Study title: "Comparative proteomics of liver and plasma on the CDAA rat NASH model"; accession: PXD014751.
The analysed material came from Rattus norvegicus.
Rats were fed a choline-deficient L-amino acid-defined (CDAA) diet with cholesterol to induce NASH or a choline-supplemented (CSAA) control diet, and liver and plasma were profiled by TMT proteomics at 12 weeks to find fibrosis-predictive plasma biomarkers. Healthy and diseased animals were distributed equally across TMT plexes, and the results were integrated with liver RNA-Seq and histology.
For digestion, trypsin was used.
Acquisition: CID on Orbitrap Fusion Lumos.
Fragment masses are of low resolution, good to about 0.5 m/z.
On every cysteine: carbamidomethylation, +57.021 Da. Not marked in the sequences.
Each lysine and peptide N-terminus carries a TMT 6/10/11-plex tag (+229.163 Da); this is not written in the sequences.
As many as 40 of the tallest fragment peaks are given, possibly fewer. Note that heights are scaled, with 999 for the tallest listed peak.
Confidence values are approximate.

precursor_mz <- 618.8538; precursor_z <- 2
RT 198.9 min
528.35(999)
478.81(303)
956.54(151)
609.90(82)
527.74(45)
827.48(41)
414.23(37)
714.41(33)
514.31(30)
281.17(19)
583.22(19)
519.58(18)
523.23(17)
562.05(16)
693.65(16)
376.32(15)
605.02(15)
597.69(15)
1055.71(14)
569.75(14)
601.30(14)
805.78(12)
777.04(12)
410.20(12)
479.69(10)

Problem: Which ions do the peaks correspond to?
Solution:
ion	m/z
y2	281.17
y3	410.20
b2	414.23
b5	714.41
b6	827.48
b7	956.54
precursor-H2O^2+	609.90

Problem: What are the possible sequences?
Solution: ALSNVIEVY
Confidence: near certain